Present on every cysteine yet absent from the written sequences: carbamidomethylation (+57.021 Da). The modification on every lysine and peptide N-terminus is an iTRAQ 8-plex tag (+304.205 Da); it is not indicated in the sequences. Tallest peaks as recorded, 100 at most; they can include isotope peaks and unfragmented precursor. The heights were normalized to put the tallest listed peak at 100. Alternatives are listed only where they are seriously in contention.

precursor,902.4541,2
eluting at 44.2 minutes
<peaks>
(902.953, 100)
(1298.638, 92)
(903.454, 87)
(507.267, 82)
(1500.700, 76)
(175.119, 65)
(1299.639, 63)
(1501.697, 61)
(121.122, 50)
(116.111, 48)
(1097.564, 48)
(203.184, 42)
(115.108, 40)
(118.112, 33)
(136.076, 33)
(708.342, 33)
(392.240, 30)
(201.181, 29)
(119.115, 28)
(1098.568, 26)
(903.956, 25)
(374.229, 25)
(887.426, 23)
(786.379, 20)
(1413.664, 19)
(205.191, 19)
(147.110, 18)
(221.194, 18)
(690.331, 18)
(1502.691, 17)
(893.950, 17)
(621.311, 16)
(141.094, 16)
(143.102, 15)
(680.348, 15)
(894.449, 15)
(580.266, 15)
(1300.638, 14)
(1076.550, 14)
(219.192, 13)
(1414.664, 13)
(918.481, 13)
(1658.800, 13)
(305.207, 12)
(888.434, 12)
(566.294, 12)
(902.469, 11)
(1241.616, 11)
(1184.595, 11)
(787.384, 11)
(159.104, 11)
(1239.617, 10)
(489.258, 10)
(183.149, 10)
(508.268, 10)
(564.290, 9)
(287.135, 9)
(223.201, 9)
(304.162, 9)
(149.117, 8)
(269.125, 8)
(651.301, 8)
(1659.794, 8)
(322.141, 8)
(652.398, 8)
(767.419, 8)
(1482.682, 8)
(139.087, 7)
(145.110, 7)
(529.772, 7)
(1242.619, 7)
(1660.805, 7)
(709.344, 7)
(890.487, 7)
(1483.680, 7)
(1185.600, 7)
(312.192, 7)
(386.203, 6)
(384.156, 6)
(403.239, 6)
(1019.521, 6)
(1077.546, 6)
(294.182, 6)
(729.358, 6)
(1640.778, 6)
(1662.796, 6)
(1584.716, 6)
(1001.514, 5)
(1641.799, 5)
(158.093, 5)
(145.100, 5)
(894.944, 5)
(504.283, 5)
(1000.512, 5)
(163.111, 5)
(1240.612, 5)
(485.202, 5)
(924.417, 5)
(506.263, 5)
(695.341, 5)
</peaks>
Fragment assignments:
y4	652.40
y5	767.42
b2	580.27
b3	651.30
b5	924.42
precursor-NH3++	893.95
tag reporter	115.11
tag reporter	116.11
tag reporter	118.11
tag reporter	119.12
tag reporter	121.12
precursor-NH3++ isotope	894.45
precursor-NH3++ 2nd isotope	894.94
Interpretation: CDAWSIN[+0.9840]SGGK, 0.80
Precursor neutral mass: 1802.894 Da

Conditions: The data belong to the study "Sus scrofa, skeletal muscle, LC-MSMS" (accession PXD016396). organism=Sus scrofa domesticus. Sample details: run type: fraction series; strain: Duroc x Landrace x Large White crossbred; material: longissimus dorsi skeletal muscle; multiplexed diets: control (1.31% lysine), lysine deficiency (0.83% lysine), lysine rescue, pooled reference; fraction: 10. Digestion was done with trypsin. Note that the data were acquired on Orbitrap Fusion with HCD fragmentation.